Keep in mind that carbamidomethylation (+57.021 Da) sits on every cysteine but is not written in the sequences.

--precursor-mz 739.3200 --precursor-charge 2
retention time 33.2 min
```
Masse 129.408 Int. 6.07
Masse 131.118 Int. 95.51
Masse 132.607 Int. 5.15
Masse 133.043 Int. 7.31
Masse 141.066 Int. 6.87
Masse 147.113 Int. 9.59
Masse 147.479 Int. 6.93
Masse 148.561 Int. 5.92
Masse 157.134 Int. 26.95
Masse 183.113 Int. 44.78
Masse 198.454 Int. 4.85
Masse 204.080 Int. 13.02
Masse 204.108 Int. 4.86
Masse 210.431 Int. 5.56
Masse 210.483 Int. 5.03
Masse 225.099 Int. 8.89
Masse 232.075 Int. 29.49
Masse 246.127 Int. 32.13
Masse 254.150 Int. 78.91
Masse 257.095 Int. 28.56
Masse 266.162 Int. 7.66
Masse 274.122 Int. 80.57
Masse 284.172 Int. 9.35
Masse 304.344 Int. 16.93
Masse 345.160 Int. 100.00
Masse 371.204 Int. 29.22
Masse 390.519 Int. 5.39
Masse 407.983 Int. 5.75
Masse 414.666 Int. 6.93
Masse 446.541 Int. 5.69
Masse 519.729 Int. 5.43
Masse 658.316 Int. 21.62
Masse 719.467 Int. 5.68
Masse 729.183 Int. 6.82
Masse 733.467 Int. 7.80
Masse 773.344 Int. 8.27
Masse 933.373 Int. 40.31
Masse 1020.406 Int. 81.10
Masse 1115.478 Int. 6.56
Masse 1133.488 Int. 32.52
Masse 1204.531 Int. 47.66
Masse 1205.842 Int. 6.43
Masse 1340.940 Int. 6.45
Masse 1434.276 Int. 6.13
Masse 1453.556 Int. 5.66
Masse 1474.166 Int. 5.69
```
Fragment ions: 147.113: y1 | 284.172: y2 | 371.204: y3 | 658.316: y6 | 773.344: y7 | 933.373: y8 | 1020.406: y9 | 1133.488: y10 | 1204.531: y11 | 274.122: b2 | 345.160: b3 | 266.162: y2-H2O | 1115.478: y10-H2O | 246.127: a2 | 204.080: internal CA-CO | 225.099: internal SH | 232.075: internal CA | 133.043: imm C(cam)
Proposed peptide: LCALSCDSAESHK, 90%
PTMs: only the fixed ones
Elemental formula: C58H96N18O23S2
Cleavages seen: 9 of 12
Residues whose order the peaks leave open: L1-C2, S8-E10

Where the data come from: Proteins were subjected to digestion with trypsin. The peptides were measured on Q Exactive.